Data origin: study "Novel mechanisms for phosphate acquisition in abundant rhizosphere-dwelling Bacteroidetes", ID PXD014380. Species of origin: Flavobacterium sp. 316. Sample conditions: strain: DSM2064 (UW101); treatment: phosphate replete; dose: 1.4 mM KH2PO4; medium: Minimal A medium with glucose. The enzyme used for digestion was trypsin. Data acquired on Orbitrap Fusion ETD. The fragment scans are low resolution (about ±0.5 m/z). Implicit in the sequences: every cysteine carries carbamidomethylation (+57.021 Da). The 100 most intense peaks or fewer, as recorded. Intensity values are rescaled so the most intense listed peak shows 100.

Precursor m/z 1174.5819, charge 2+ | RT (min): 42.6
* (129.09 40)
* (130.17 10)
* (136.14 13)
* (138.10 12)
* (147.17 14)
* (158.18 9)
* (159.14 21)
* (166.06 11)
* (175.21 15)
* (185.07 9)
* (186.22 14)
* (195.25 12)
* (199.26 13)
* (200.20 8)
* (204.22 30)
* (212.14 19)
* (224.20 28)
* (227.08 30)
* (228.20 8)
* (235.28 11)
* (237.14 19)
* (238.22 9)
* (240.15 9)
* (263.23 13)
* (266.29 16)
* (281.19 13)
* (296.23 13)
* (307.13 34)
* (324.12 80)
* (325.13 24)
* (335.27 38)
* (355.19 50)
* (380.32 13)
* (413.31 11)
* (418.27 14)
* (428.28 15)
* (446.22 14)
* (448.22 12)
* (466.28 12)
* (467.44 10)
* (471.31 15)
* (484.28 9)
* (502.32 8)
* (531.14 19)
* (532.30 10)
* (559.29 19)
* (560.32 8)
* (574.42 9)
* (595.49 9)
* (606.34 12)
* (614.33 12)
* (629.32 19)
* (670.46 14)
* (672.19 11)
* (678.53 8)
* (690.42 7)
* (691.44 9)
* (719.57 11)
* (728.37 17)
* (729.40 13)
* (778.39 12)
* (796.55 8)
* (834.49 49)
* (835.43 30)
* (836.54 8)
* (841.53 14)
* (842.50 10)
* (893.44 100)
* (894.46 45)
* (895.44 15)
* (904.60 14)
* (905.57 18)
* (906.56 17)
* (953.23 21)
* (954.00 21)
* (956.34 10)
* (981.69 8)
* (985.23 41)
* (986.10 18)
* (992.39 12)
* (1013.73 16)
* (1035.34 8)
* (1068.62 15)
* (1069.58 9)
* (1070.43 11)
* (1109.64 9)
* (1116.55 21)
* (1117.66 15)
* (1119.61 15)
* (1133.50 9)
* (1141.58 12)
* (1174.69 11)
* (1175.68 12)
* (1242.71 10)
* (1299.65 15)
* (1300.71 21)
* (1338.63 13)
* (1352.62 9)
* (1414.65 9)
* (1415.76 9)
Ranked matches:
1) WHPEKPYGM[Oxidation]TLVPGGSFIMGK	99%
Modifications: oxidation on M9
Formula: C109H162N26O28S2
Intensity explained: 27%
Bonds covered: 10 of 20
Residues whose order the peaks leave open: W1-H2, P3-K5, P6-L11, G14-S16
Peak identities: y1 +K = 147.17; y2 +G = 204.22; y3 +M = 335.27; y4 +I = 448.22; y5 +F = 595.49; y8 +GGS = 796.55; y9 +P = 893.44; y10 +V = 992.39; b2 +WH = 324.12; b5 +PEK = 678.53; y1-H2O = 129.09; y2-H2O = 186.22; b11-H2O = 1338.63; a2 = 296.23; y8-H2O or y15-H2O(2+) = 778.39; immonium Y = 136.14; y9+i = 894.46